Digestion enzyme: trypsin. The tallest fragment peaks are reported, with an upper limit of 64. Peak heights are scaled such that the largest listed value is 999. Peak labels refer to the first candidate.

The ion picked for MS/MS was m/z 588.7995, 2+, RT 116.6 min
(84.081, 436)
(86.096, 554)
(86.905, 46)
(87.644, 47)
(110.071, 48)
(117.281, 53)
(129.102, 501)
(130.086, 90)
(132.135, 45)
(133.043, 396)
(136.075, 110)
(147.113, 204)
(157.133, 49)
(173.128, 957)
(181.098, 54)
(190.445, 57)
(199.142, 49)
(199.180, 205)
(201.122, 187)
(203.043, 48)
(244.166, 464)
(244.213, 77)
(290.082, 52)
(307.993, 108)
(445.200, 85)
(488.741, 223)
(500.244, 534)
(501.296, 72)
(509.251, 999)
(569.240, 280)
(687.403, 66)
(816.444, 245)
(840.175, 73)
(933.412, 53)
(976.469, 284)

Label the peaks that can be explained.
{"y1 +K": 147.113, "y2 +P": 244.166, "y4 +KE": 501.296, "y6 +SV": 687.403, "y7 +E": 816.444, "y8 +C[Carbamidomethyl]": 976.469, "y8^2": 488.741, "b2 +SL": 201.122, "y1-H2O": 129.102, "y1-NH3": 130.086, "a2": 173.128, "internal C[Carbamidomethyl]E": 290.082, "imm(K-NH3)": 84.081, "imm(L/I)": 86.096, "imm(C(cam))": 133.043}

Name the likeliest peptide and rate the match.
SLC[Carbamidomethyl]ESVKEPK
Match confidence: very strong, 99%

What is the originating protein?
Type I restriction enzyme endonuclease subunit (EC574_02500, A0A438ZK57, Helicobacter pylori), residues 706 to 715 (not unique: other genes encoding it, 21).